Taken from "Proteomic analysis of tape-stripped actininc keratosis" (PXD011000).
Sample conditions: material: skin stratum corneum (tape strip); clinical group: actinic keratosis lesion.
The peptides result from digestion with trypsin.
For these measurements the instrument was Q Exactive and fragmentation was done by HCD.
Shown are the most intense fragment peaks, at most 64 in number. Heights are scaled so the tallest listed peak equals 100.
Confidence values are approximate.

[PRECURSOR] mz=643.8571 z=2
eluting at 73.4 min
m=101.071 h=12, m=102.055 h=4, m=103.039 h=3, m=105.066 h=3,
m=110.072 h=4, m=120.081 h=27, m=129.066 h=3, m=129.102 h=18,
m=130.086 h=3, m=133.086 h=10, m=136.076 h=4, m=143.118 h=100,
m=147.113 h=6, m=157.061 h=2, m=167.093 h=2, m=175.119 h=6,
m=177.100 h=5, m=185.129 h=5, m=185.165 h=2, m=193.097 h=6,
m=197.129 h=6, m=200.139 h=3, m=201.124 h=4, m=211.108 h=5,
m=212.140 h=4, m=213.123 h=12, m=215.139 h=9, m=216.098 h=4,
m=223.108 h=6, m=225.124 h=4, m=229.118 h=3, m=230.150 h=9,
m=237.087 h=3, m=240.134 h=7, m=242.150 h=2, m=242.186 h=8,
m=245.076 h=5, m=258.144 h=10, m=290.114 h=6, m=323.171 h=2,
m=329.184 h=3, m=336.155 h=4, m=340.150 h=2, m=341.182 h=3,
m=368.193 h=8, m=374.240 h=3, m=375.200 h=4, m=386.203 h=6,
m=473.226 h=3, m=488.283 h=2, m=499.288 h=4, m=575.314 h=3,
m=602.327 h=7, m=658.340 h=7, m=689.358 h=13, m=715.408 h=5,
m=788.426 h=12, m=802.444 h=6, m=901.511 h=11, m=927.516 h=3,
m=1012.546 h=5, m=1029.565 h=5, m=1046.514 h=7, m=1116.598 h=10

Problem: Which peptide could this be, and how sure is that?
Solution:
1. [+57.0215]-LSQLVNSNNLK [90%]

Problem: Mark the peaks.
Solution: y(1) at 147.113; y(3) at 374.240; y(4) at 488.283; y(5) at 575.314; y(6) at 689.358; y(7) at 788.426; y(8) at 901.511; y(9) at 1029.565; y(10) at 1116.598; b(2) at 258.144; b(3) at 386.203; b(4) at 499.288; y(1)-H2O at 129.102; y(1)-NH3 at 130.086; y(2)-H2O at 242.186; y(9)-NH3 at 1012.546; b(2)-H2O at 240.134; b(3)-H2O at 368.193; a(1) at 143.118; a(2) at 230.150; int SQ at 216.098; int QL at 242.150; int SQL at 329.184; imm Q at 101.071

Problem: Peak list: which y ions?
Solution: y1, y3, y4, y5, y6, y7, y8, y9 and y10.

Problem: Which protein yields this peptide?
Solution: Carboxypeptidase A4 (CPA4, Q9UI42), residues 40 to 50.

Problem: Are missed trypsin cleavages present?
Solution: None were missed.

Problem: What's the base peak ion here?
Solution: At m/z 143.118 the ion is a(1), which denotes the first residue (L), charge 1+, minus CO.